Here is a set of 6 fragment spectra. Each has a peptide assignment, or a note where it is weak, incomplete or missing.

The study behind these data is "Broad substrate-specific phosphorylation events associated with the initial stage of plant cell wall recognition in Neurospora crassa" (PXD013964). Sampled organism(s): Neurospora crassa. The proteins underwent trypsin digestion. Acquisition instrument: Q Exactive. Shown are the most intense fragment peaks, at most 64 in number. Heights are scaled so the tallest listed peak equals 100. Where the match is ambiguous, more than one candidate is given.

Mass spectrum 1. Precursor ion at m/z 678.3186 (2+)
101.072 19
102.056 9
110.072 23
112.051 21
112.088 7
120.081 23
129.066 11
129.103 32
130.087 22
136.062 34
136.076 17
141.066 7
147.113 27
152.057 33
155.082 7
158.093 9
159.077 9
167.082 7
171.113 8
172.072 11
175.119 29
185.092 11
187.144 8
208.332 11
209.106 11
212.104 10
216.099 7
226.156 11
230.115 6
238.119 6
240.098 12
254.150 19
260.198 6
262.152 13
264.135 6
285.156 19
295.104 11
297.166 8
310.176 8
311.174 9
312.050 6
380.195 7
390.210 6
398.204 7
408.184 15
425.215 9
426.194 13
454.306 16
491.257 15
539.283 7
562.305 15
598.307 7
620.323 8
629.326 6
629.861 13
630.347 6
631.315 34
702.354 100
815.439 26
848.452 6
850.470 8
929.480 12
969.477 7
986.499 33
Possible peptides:
#1 GTLGNLAS[Phospho]ATQSR (prob. 98%)
Fragment annotation:
101.072 19 Q immonium
102.056 9 ?
110.072 23 ?
112.051 21 ?
112.088 7 R-NH3 immonium
120.081 23 ?
129.066 11 ?
129.103 32 ?
130.087 22 ?
136.062 34 ?
136.076 17 ?
141.066 7 b2-H2O
147.113 27 ?
152.057 33 ?
155.082 7 ?
158.093 9 y1-NH3
159.077 9 b2
167.082 7 ?
171.113 8 ?
172.072 11 ?
175.119 29 y1
185.092 11 ?
187.144 8 ?
208.332 11 ?
209.106 11 ?
212.104 10 ?
216.099 7 ?
226.156 11 ?
230.115 6 ?
238.119 6 ?
240.098 12 ?
254.150 19 b3-H2O
260.198 6 ?
262.152 13 y2
264.135 6 ?
285.156 19 int(LGN)
295.104 11 ?
297.166 8 ?
310.176 8 ?
311.174 9 b4-H2O
312.050 6 ?
380.195 7 ?
390.210 6 y3
398.204 7 ?
408.184 15 ?
425.215 9 b5-H2O
426.194 13 b5-NH3
454.306 16 ?
491.257 15 y4
539.283 7 b6-NH3
562.305 15 ?
598.307 7 ?
620.323 8 ?
629.326 6 precursor-H3PO4 2+
629.861 13 ?
630.347 6 ?
631.315 34 y6-H3PO4
702.354 100 y7-H3PO4
815.439 26 y8-H3PO4
848.452 6 ?
850.470 8 ?
929.480 12 y9-H3PO4
969.477 7 ?
986.499 33 y10-H3PO4

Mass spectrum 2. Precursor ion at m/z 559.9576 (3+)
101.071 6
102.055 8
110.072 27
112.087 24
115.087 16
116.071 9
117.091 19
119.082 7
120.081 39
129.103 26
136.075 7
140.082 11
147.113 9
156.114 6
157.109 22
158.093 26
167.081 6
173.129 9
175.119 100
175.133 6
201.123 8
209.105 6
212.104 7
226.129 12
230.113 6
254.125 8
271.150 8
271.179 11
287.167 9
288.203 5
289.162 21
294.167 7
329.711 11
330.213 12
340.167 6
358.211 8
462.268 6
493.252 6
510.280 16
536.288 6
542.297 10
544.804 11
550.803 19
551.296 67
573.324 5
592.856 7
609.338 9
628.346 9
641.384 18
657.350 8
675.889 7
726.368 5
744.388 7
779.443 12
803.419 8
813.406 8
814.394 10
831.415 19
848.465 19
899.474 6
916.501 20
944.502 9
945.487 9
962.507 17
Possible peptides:
#1 TQS[Phospho]PPHARPLIPQR (prob. 80%)
#2 none of these (prob. 20%)
Fragment annotation:
101.071 6 Q immonium
102.055 8 ?
110.072 27 H immonium
112.087 24 R-NH3 immonium
115.087 16 ?
116.071 9 ?
117.091 19 ?
119.082 7 ?
120.081 39 ?
129.103 26 ?
136.075 7 ?
140.082 11 ?
147.113 9 ?
156.114 6 ?
157.109 22 y1-H2O
158.093 26 y1-NH3
167.081 6 ?
173.129 9 ?
175.119 100 y1
175.133 6 ?
201.123 8 ?
209.105 6 ?
212.104 7 b2-H2O
226.129 12 ?
230.113 6 b2
254.125 8 ?
271.150 8 ?
271.179 11 ?
287.167 9 ?
288.203 5 ?
289.162 21 ?
294.167 7 ?
329.711 11 ?
330.213 12 ?
340.167 6 ?
358.211 8 ?
462.268 6 ?
493.252 6 ?
510.280 16 ?
536.288 6 ?
542.297 10 ?
544.804 11 ?
550.803 19 ?
551.296 67 ?
573.324 5 ?
592.856 7 y10 2+
609.338 9 ?
628.346 9 ?
641.384 18 y11 2+
657.350 8 ?
675.889 7 y12-H3PO4 2+
726.368 5 ?
744.388 7 ?
779.443 12 ?
803.419 8 ?
813.406 8 ?
814.394 10 ?
831.415 19 ?
848.465 19 ?
899.474 6 ?
916.501 20 ?
944.502 9 ?
945.487 9 ?
962.507 17 ?

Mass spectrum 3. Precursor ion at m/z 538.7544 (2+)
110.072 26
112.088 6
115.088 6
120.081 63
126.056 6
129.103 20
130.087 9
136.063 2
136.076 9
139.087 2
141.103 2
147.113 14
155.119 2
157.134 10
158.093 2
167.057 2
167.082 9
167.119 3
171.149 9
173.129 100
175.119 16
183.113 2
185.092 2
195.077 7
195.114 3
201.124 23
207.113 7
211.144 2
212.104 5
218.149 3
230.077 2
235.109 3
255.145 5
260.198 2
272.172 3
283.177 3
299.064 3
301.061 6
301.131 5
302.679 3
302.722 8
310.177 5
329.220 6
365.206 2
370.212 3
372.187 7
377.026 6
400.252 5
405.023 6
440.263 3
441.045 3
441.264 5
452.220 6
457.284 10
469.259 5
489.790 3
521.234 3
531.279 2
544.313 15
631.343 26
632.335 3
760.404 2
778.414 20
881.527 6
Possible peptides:
#1 SLFSSGAS[Phospho]IK (prob. 95%)
Fragment annotation:
110.072 26 ?
112.088 6 ?
115.088 6 ?
120.081 63 F immonium
126.056 6 ?
129.103 20 y1-H2O
130.087 9 y1-NH3
136.063 2 ?
136.076 9 ?
139.087 2 ?
141.103 2 ?
147.113 14 y1
155.119 2 ?
157.134 10 ?
158.093 2 ?
167.057 2 ?
167.082 9 ?
167.119 3 ?
171.149 9 ?
173.129 100 a2
175.119 16 ?
183.113 2 b2-H2O
185.092 2 ?
195.077 7 ?
195.114 3 ?
201.124 23 b2
207.113 7 int(FS-CO)
211.144 2 ?
212.104 5 ?
218.149 3 ?
230.077 2 ?
235.109 3 int(FS)
255.145 5 ?
260.198 2 y2
272.172 3 ?
283.177 3 ?
299.064 3 ?
301.061 6 ?
301.131 5 ?
302.679 3 ?
302.722 8 ?
310.177 5 ?
329.220 6 y3-H3PO4
365.206 2 ?
370.212 3 ?
372.187 7 ?
377.026 6 ?
400.252 5 y4-H3PO4
405.023 6 ?
440.263 3 ?
441.045 3 ?
441.264 5 ?
452.220 6 ?
457.284 10 y5-H3PO4
469.259 5 ?
489.790 3 ?
521.234 3 ?
531.279 2 ?
544.313 15 y6-H3PO4
631.343 26 y7-H3PO4
632.335 3 ?
760.404 2 ?
778.414 20 y8-H3PO4
881.527 6 ?

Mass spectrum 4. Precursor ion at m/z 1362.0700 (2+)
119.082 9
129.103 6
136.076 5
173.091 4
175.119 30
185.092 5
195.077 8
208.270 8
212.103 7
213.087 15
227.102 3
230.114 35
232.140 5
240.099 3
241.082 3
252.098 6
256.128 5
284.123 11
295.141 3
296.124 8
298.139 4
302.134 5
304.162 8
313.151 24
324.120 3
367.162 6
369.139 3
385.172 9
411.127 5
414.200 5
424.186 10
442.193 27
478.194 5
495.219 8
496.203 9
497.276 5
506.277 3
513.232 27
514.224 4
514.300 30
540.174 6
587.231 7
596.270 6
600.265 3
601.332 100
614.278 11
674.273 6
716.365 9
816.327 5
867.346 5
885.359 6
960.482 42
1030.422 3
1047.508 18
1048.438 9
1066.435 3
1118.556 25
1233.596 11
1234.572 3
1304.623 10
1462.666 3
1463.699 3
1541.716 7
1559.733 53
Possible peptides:
#1 TQT[Phospho]EATSDSYPGTADASPFDSPLER (prob. 90%)
Fragment annotation:
119.082 9 ?
129.103 6 ?
136.076 5 Y immonium
173.091 4 int(AT)
175.119 30 y1
185.092 5 int(SP)
195.077 8 ?
208.270 8 ?
212.103 7 b2-H2O
213.087 15 b2-NH3
227.102 3 ?
230.114 35 b2
232.140 5 ?
240.099 3 ?
241.082 3 ?
252.098 6 ?
256.128 5 int(PGT)
284.123 11 int(EAT-H2O)
295.141 3 ?
296.124 8 ?
298.139 4 ?
302.134 5 int(EAT)
304.162 8 y2
313.151 24 b3-H3PO4
324.120 3 ?
367.162 6 ?
369.139 3 ?
385.172 9 ?
411.127 5 b3
414.200 5 ?
424.186 10 ?
442.193 27 b4-H3PO4
478.194 5 ?
495.219 8 ?
496.203 9 ?
497.276 5 y4-NH3
506.277 3 ?
513.232 27 b5-H3PO4
514.224 4 ?
514.300 30 y4
540.174 6 b4
587.231 7 ?
596.270 6 ?
600.265 3 ?
601.332 100 y5
614.278 11 b6-H3PO4
674.273 6 ?
716.365 9 y6
816.327 5 b8-H3PO4
867.346 5 ?
885.359 6 ?
960.482 42 y8
1030.422 3 ?
1047.508 18 y9
1048.438 9 y20-NH3 2+
1066.435 3 b10-H3PO4
1118.556 25 y10
1233.596 11 y11
1234.572 3 ?
1304.623 10 y12
1462.666 3 y14
1463.699 3 ?
1541.716 7 y15-H2O
1559.733 53 y15

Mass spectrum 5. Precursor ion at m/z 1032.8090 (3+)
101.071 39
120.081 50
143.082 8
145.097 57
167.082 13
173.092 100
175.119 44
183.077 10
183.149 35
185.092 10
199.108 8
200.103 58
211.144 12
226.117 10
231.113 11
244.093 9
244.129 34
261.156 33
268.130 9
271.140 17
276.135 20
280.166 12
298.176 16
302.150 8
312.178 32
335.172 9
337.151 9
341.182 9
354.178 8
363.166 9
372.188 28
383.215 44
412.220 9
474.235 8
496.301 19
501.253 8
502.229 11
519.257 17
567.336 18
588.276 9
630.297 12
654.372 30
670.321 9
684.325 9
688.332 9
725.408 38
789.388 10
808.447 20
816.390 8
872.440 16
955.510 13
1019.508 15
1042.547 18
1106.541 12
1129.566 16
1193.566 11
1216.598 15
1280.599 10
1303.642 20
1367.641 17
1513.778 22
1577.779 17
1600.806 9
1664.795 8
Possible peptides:
#1 TAAQFSVS[Phospho]PSTFQSPISSSSFM[Oxidation]ASALAHR (prob. 60%)
#2 TAAQFSVSPSTFQS[Phospho]PISSSSFM[Oxidation]ASALAHR (prob. 20%)
#3 TAAQFSVSPS[Phospho]TFQSPISSSSFM[Oxidation]ASALAHR (prob. 10%)
#4 TAAQFSVSPST[Phospho]FQSPISSSSFM[Oxidation]ASALAHR (prob. 5%)
These differ only in where the modification sits.
Fragment annotation (top candidate):
101.071 39 Q immonium
120.081 50 F immonium
143.082 8 int(AA)
145.097 57 a2
167.082 13 int(PS-H2O)
173.092 100 b2
175.119 44 y1
183.077 10 ?
183.149 35 int(PI-CO)
185.092 10 int(PS)
199.108 8 ?
200.103 58 int(AQ)
211.144 12 int(PI)
226.117 10 b3-H2O
231.113 11 ?
244.093 9 ?
244.129 34 b3
261.156 33 ?
268.130 9 ?
271.140 17 int(AAQ)
276.135 20 int(QF)
280.166 12 int(SPI-H2O)
298.176 16 int(SPI)
302.150 8 ?
312.178 32 y2
335.172 9 ?
337.151 9 ?
341.182 9 ?
354.178 8 b4-H2O
363.166 9 int(QFS)
372.188 28 b4
383.215 44 y3
412.220 9 ?
474.235 8 ?
496.301 19 y4
501.253 8 ?
502.229 11 b5-NH3
519.257 17 b5
567.336 18 y5
588.276 9 b6-H2O
630.297 12 ?
654.372 30 y6
670.321 9 ?
684.325 9 y13 2+
688.332 9 b7-NH3
725.408 38 y7
789.388 10 y15 2+
808.447 20 y8-CH4SO
816.390 8 ?
872.440 16 y8
955.510 13 y9-CH4SO
1019.508 15 y9
1042.547 18 y10-CH4SO
1106.541 12 y10
1129.566 16 ?
1193.566 11 y11
1216.598 15 ?
1280.599 10 y12
1303.642 20 y13-CH4SO
1367.641 17 y13
1513.778 22 y15-CH4SO
1577.779 17 y15
1600.806 9 y16-CH4SO
1664.795 8 y16

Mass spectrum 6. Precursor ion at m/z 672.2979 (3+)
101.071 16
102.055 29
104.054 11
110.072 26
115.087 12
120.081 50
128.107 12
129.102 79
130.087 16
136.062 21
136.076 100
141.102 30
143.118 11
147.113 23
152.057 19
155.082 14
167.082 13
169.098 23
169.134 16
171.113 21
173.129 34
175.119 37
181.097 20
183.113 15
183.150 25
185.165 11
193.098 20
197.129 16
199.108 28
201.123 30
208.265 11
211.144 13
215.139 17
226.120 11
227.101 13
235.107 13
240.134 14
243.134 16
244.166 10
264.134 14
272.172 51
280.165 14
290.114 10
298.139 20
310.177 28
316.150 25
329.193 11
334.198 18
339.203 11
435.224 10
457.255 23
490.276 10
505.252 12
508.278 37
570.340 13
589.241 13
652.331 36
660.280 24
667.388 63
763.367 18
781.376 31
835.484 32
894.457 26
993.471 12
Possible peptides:
#1 GYS[Phospho]PMAAYTVIEGSPTYK (prob. 90%)
#2 GYSPMAAYT[Phospho]VIEGSPTYK (prob. 5%)
These differ only in where the modification sits.
Fragment annotation (top candidate):
101.071 16 ?
102.055 29 E immonium
104.054 11 M immonium
110.072 26 ?
115.087 12 ?
120.081 50 ?
128.107 12 ?
129.102 79 y1-H2O
130.087 16 y1-NH3
136.062 21 ?
136.076 100 Y immonium
141.102 30 ?
143.118 11 ?
147.113 23 y1
152.057 19 ?
155.082 14 ?
167.082 13 ?
169.098 23 ?
169.134 16 ?
171.113 21 ?
173.129 34 ?
175.119 37 ?
181.097 20 ?
183.113 15 ?
183.150 25 ?
185.165 11 ?
193.098 20 a2
197.129 16 ?
199.108 28 ?
201.123 30 ?
208.265 11 ?
211.144 13 ?
215.139 17 ?
226.120 11 ?
227.101 13 ?
235.107 13 ?
240.134 14 ?
243.134 16 ?
244.166 10 ?
264.134 14 ?
272.172 51 ?
280.165 14 ?
290.114 10 b3-H3PO4
298.139 20 ?
310.177 28 y2
316.150 25 ?
329.193 11 ?
334.198 18 ?
339.203 11 ?
435.224 10 int(AYTV)
457.255 23 ?
490.276 10 ?
505.252 12 ?
508.278 37 y4
570.340 13 ?
589.241 13 b6-H3PO4
652.331 36 y6
660.280 24 b7-H3PO4
667.388 63 ?
763.367 18 y7-H2O
781.376 31 y7
835.484 32 ?
894.457 26 y8
993.471 12 ?